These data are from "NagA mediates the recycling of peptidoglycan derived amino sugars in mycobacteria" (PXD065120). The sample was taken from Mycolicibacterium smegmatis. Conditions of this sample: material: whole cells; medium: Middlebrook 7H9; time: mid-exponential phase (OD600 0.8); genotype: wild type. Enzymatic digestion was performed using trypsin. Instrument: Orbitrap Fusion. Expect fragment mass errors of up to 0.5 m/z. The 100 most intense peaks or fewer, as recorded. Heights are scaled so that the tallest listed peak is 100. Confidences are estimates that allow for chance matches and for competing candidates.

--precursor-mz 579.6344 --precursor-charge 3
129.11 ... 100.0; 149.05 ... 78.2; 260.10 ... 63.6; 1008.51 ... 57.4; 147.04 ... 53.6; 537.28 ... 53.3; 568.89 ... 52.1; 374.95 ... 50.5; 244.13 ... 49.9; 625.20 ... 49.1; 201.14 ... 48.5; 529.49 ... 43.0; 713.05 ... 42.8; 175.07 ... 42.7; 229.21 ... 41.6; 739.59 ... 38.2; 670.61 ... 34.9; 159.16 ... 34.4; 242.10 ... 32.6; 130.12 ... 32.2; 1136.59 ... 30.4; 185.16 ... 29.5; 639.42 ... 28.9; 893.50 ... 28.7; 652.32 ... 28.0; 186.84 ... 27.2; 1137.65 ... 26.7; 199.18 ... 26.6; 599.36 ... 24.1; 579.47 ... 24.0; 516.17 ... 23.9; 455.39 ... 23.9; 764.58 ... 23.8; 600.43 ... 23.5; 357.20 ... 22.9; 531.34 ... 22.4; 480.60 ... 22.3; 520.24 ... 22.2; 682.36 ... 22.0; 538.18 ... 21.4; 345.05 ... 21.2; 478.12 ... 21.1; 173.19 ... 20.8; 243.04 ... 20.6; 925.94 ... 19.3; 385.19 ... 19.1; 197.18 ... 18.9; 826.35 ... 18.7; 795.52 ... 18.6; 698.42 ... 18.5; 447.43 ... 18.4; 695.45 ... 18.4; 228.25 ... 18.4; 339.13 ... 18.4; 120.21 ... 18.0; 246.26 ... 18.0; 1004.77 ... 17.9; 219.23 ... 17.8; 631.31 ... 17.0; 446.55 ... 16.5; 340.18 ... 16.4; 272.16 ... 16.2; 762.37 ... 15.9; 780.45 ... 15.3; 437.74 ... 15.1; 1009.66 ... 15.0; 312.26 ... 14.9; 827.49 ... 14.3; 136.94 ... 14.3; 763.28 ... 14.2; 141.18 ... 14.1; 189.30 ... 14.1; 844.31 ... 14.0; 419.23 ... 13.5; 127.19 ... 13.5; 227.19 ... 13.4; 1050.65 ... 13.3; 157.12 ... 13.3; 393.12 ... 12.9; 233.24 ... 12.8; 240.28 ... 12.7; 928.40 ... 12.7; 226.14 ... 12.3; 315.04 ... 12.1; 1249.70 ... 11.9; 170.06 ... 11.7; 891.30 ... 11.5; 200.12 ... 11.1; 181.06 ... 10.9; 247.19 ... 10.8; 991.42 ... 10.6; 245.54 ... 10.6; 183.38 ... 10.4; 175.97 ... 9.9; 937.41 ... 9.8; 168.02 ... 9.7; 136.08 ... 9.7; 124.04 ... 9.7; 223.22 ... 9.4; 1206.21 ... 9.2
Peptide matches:
#1 MQDILKDIQDGSFVK - 99%
PTMs: none | Elemental formula: C76H125N19O25S | Monoisotopic mass: 1735.8815 Da | Protein match: Ketol-acid reductoisomerase (NADP(+)) (ilvC, A0QUX8) | Protein positions: 276-290 | Measured neutral mass: 1735.881 Da | Residues whose order the peaks leave open: M1-Q2, G11-S12
Peaks accounted for:
  120.21 imm. F
  129.11 y1-H2O
  147.04 y1
  242.10 b2-H2O
  246.26 y2
  260.10 b2
  393.12 y3
  447.43 y8++
  520.24 y5-NH3
  537.28 y5
  538.18 y5 isotope
  568.89 y10++
  625.20 y11++
  652.32 y6
  682.36 y12++
  739.59 y13++
  780.45 y7
  893.50 y8
  1008.51 y9
  1009.66 y9 isotope
  1136.59 y10
  1137.65 y10 isotope
  1249.70 y11